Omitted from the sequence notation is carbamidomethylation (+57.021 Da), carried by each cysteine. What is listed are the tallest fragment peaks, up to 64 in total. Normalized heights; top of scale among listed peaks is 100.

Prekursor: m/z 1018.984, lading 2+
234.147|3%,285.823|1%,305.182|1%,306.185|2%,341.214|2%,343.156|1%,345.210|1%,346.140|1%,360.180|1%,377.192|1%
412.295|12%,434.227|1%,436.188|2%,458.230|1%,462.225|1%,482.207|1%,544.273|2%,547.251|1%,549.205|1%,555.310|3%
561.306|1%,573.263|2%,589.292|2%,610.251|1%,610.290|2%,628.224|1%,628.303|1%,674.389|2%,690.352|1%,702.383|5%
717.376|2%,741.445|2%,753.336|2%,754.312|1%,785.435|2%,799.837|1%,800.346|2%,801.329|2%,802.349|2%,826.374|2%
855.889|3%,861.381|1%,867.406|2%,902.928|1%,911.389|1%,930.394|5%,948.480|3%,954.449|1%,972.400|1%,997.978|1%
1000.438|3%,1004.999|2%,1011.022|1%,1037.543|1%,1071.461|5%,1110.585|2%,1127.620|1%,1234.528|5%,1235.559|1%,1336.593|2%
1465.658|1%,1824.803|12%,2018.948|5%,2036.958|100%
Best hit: LVGGIDFTYAAEGDGHEASK
Est. probability: 0.99
Modifications: none
Elemental formula: C89H133N23O32
Explained intensity: 65%
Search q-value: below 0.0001
From protein: Zinc-dependent metalloprotease, MMP subfamily 2 (CCNA_03467, A0A0H3CF07)
Neutral mass: 2035.953 Da
Ion assignments:
234.147 → y2
305.182 → y3
434.227 → y4
555.310 → b6
610.290 → y6-18
628.303 → y6
674.389 → a7
702.383 → b7
785.435 → b8-18
800.346 → y8
855.889 → y16^2
911.389 → y9-18
948.480 → b9-18
1000.438 → y10
1037.543 → b10
1071.461 → y11
1234.528 → y12
1824.803 → y18
2036.958 → prec

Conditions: Sample origin: Caulobacter vibrioides NA1000. Proteolytic enzyme: trypsin. These spectra were measured on timsTOF Pro.